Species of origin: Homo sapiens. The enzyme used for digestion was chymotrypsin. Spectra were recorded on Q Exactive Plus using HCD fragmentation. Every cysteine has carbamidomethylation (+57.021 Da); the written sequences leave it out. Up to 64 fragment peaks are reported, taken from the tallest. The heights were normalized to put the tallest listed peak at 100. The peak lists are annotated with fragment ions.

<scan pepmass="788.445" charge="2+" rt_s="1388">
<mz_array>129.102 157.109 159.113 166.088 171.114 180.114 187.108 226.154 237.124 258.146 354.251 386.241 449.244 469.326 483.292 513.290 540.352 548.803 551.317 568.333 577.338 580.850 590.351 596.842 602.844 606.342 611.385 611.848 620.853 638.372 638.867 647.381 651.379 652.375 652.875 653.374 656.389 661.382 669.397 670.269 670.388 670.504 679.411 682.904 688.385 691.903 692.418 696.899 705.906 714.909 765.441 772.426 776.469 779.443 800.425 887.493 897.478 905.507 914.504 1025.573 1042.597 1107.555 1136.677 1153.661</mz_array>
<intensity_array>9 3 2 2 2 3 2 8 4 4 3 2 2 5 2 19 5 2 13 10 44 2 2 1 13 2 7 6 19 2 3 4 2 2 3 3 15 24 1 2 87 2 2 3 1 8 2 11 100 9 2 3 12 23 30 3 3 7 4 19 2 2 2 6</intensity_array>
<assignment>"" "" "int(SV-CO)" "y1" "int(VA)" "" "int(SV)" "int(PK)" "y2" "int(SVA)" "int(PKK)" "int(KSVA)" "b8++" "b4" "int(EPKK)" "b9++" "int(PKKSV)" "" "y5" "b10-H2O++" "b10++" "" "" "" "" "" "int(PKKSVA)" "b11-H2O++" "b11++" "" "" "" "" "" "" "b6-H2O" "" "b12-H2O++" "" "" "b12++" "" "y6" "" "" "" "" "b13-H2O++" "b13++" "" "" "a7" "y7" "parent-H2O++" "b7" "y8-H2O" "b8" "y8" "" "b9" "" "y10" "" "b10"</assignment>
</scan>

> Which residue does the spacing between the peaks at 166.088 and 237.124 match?
A residue mass of 71.037, that of alanine (A), matches the observed gap of 71.036.

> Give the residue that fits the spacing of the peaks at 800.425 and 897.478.
The gap is 97.053, which matches proline (P), residue mass 97.053.

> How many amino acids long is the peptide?
14 residues.

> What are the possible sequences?
RLAKSDEPKKSVAF
Probability correct: 0.99

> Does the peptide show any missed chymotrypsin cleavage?
1, namely after L2.

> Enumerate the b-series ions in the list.
b4, b7, b8, b9, b10, b11, b12 and b13.